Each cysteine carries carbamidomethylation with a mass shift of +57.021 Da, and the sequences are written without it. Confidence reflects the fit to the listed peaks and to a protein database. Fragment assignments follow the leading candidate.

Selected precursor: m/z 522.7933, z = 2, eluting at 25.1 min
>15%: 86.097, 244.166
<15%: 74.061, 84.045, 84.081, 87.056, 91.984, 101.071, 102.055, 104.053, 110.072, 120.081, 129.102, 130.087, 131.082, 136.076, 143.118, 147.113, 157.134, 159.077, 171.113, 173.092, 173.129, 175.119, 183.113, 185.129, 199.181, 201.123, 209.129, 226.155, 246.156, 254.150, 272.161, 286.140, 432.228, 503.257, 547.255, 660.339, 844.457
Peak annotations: 147.11 = y1, 244.17 = y2, 432.23 = y4, 547.26 = y5, 660.34 = y6, 844.46 = y8, 201.12 = b2, 272.16 = b3, 129.10 = y1-H2O, 130.09 = y1-NH3, 226.16 = y2-H2O, 183.11 = b2-H2O, 254.15 = b3-H2O, 173.13 = a2, 131.08 = int. SA-CO, 157.13 = int. AL-CO, 159.08 = int. SA, 185.13 = int. AL, 286.14 = int. LDG, 84.08 = immonium K-NH3, 86.10 = immonium L/I, 104.05 = immonium M
Sequence: ISALLDGMPK
Conf.: very strong
Molecular formula: C46H81N11O14S | Theoretical neutral mass: 1043.5685 Da | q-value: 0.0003 | Taxon: Vibrio anguillarum | Precursor neutral mass: 1043.572 Da

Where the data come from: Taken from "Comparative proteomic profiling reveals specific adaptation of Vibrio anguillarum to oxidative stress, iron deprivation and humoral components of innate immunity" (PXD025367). The sample under study is from Vibrio anguillarum. Proteolysis: trypsin. Instrument used: Q Exactive. Fragmentation used: HCD.